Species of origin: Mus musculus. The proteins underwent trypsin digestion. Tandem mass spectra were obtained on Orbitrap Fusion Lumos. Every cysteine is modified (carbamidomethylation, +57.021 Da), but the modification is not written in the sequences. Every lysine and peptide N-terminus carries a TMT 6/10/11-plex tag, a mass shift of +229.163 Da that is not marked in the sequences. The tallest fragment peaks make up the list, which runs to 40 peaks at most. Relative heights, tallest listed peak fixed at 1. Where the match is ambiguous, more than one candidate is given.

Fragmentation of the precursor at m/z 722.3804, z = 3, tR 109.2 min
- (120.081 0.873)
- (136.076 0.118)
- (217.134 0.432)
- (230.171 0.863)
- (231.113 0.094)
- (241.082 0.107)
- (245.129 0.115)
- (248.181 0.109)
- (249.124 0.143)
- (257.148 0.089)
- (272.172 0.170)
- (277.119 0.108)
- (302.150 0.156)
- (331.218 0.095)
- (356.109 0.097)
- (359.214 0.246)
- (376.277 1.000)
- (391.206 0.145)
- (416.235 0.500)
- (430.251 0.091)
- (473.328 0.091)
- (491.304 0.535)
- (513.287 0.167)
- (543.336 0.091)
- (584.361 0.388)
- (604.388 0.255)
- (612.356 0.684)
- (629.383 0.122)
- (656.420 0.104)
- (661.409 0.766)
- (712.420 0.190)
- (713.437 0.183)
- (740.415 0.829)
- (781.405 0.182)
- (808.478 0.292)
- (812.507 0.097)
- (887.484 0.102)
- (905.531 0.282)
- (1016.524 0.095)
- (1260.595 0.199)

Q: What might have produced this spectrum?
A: EGPVQFEEDPFGLDK (99%)

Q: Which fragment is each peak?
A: y1 at 376.277 | F immonium at 120.081 | whole tag at 230.171 | b5 at 740.415 | y4 at 661.409 | b4 at 612.356 | y2 at 491.304 | b2 at 416.235 | int PF-CO at 217.134 | a4 at 584.361 | y5 at 808.478 | y6 at 905.531 | y3 at 604.388 | b1 at 359.214 | b9 at 1260.595 | a5 at 712.420 | b3 at 513.287 | int PFG at 302.150 | int FE-CO at 249.124 | int PF at 245.129 | int FE at 277.119 | b6 at 887.484 | a1 at 331.218 | b7 at 1016.524